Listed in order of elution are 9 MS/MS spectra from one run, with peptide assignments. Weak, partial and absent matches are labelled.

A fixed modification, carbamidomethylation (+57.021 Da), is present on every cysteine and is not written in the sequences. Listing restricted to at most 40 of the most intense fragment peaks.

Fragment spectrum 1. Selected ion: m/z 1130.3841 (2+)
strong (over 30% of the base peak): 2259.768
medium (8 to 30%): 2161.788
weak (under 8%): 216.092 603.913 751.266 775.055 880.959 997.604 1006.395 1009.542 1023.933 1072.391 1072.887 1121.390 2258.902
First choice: no reliable match

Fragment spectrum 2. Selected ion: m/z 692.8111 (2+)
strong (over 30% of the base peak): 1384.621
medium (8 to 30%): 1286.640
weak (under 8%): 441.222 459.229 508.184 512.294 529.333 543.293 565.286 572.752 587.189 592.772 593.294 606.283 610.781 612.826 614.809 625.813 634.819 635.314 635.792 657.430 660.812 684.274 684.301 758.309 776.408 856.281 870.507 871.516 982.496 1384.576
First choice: SNM(ox)S(ph)PDKPVSVK
Certainty: 75%
Lower-ranked matches: S(ph)NM(ox)SPDKPVSVK - 15%
These differ only in where the modification sits.
Fragment annotation under the best match:
529.33	y5
543.29	y10-H3PO4²⁺
657.43	y6
660.81	precursor-CH4SO²⁺
684.30	precursor-NH3²⁺
758.31	b7-H3PO4
856.28	b7
1384.62	precursor

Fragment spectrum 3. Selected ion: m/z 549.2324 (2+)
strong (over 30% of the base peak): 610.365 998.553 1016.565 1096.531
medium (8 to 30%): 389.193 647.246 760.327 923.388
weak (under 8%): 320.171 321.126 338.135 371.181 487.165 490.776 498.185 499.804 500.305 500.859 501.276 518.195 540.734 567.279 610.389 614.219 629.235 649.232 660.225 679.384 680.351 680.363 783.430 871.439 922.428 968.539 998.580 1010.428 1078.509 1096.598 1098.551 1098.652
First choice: SSYLEY(ph)QK
Certainty: 90%
Calculated mass: 1096.4478 Da
Order not shown by the fragments: Y6-K8
Fragment annotation:
338.14	b3
518.20	y3
629.24	y4-H2O
647.25	y4
760.33	y5
923.39	y6
1010.43	y7

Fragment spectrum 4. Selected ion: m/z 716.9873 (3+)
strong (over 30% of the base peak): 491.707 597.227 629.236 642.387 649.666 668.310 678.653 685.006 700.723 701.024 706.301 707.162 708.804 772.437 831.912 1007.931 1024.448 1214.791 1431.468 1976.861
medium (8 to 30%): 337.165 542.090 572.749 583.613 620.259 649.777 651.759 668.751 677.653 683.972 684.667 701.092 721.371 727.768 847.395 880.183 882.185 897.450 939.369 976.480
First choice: TASETRS(ph)EGSEYEEIPKR
Certainty: 25%
Lower-ranked matches: TASETRSEGS(ph)EYEEIPKR - 15%; TASETRSEGSEY(ph)EEIPKR - 10%; TASET(ph)RSEGSEYEEIPKR - 5%; something else - 45%
These differ only in where the modification sits.
Fragment annotation under the best match:
642.39	y5
831.91	y14-H3PO4²⁺
1024.45	y17²⁺
1976.86	y16

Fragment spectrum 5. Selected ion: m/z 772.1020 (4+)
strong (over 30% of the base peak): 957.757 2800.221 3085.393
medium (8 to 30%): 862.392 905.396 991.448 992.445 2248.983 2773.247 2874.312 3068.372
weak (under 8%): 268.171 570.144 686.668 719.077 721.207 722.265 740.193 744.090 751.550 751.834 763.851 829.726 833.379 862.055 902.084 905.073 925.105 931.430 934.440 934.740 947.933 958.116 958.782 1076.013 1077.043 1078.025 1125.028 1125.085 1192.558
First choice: LTASEQAHPQEPAESAHEPRLSAEY(ph)EK
Certainty: 30%
Lower-ranked matches: LTASEQAHPQEPAESAHEPRLS(ph)AEYEK - 20%; LTASEQAHPQEPAES(ph)AHEPRLSAEYEK - 5%; something else - 45%
These differ only in where the modification sits.
Fragment annotation under the best match:
862.06	y22³⁺
862.39	y22³⁺ 13C
905.07	y23³⁺
957.76	y25³⁺
991.45	y26³⁺
1192.56	b11
2800.22	y24
3085.39	precursor

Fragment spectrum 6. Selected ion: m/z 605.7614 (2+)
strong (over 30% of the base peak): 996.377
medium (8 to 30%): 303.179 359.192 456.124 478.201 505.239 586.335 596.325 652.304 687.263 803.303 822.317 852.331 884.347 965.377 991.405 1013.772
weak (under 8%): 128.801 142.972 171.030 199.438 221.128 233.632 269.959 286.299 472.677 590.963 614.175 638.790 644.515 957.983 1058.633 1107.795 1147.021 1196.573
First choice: TITY(ph)FDSQR
Certainty: 85%
Lower-ranked matches: TIT(ph)YFDSQR - 10%
These differ only in where the modification sits.
Calculated mass: 1209.5067 Da
Order not shown by the fragments: T1-I2, T3-Y4, D6-S7, Q8-R9
Fragment annotation under the best match:
303.18	y2
505.24	y4
652.30	y5
803.30	b6-H2O
996.38	y7

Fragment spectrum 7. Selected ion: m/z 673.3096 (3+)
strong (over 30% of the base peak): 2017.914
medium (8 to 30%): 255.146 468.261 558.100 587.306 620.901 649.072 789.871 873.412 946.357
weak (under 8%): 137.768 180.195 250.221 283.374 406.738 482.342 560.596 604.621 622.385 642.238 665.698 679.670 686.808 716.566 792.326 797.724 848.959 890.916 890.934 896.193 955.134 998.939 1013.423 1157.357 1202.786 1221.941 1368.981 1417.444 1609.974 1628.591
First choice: DSAY(ph)QSITHYRPVSASR
Certainty: 45%
Lower-ranked matches: DS(ph)AYQSITHYRPVSASR - 10%; something else - 45%
These differ only in where the modification sits.
Fragment annotation under the best match:
468.26	y8²⁺
587.31	y10²⁺
946.36	b8
2017.91	precursor

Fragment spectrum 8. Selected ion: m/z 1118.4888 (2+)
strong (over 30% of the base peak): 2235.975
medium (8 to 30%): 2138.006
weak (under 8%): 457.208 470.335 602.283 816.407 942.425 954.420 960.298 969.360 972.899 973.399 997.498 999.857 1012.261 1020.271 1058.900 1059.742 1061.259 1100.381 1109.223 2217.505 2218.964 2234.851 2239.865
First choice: LDSDAVNTIESQSVS(ph)PDHNK
Certainty: 35%
Lower-ranked matches: LDSDAVNTIESQS(ph)VSPDHNK - 10%; LDSDAVNTIES(ph)QSVSPDHNK - 10%; something else - 45%
These differ only in where the modification sits.
Fragment annotation under the best match:
2235.98	precursor

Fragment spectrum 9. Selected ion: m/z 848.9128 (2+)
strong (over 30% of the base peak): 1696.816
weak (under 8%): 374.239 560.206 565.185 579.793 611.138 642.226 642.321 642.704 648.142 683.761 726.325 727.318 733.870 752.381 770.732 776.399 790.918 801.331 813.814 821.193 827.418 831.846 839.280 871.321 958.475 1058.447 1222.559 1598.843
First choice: TESRST(ph)EPELIQVK
Certainty: 35%
Lower-ranked matches: TESRS(ph)TEPELIQVK - 35%; TES(ph)RSTEPELIQVK - 20%
These differ only in where the modification sits.
Fragment annotation under the best match:
374.24	y3
726.33	b12²⁺
733.87	y12²⁺
871.32	b7
1696.82	precursor

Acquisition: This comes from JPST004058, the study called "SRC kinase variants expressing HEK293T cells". The sample originates from Homo sapiens. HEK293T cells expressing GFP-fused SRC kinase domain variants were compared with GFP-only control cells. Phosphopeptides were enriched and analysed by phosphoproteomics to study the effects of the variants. The sample: strain: HEK293T; material: cell lysate; extract: TiO2 phosphopeptide enrichment. Protease used: trypsin.